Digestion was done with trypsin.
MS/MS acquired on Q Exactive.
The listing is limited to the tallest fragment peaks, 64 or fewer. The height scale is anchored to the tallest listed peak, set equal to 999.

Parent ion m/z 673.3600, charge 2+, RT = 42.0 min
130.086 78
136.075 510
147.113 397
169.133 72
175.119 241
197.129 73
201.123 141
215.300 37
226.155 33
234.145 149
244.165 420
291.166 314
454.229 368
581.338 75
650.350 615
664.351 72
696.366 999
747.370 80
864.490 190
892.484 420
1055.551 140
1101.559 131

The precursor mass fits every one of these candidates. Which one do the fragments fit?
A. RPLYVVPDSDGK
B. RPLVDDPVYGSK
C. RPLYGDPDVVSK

B, sequence RPLVDDPVYGSK. Ion matches (b and y): 1 for A, 9 for B and 2 for C.

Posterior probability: 99%
Labelled peaks: y(1)-NH3 at 130.086, Y immonium at 136.075, y(1) at 147.113, internal-PV-CO at 169.133, internal-PV at 197.129, y(2) at 234.145, y(3) at 291.166, y(4) at 454.229, b(5) at 581.338, y(6) at 650.350, p-H2O++ at 664.351, b(6) at 696.366, y(7)-H2O at 747.370, a(8) at 864.490, b(8) at 892.484, b(9) at 1055.551